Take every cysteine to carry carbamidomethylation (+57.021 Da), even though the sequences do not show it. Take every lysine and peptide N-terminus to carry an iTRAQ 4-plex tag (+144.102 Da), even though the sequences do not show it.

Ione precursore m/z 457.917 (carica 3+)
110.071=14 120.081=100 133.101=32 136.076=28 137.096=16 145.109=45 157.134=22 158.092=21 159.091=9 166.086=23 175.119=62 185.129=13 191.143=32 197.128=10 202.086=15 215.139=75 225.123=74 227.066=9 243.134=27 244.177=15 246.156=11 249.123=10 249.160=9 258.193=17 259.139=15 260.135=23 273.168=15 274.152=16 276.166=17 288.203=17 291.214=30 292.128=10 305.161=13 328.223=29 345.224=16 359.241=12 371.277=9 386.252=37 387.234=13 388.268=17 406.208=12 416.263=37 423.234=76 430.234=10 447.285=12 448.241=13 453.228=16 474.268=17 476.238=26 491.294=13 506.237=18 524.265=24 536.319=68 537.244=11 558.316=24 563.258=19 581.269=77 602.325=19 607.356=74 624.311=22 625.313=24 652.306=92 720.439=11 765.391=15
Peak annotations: 175.12 (y1 +R), 276.17 (y2 +T), 423.23 (y3 +F), 536.32 (y4 +L), 607.36 (y5 +A), 720.44 (y6 +L), 260.14 (b1 +D), 581.27 (b4 +YTG), 652.31 (b5 +A), 765.39 (b6 +L), 158.09 (y1-NH3), 259.14 (y2-NH3), 406.21 (y3-NH3), 387.23 (y7-H2O^2), 506.24 (b3-H2O), 563.26 (b4-H2O), 624.31 (a5), 157.13 (internal-AL-CO), 185.13 (internal-AL), 249.12 (internal-FT), 120.08 (imm. F), 136.08 (imm. Y), 145.11 (tag ion)
Best candidate: DYTGALALFTR
Certainty: 0.99
Calculated monoisotopic mass: 1370.7316 Da | Explained intensity: 50% | Bond coverage: 8 of 10 | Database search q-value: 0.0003 | Order not shown by the fragments: Y2-G4

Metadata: Organism of origin: Mus musculus. Recorded for this sample: material: sperm; itraq mix: Cmtm4 knockout and wild type. Proteolytic enzyme: trypsin. Instrument | Q Exactive.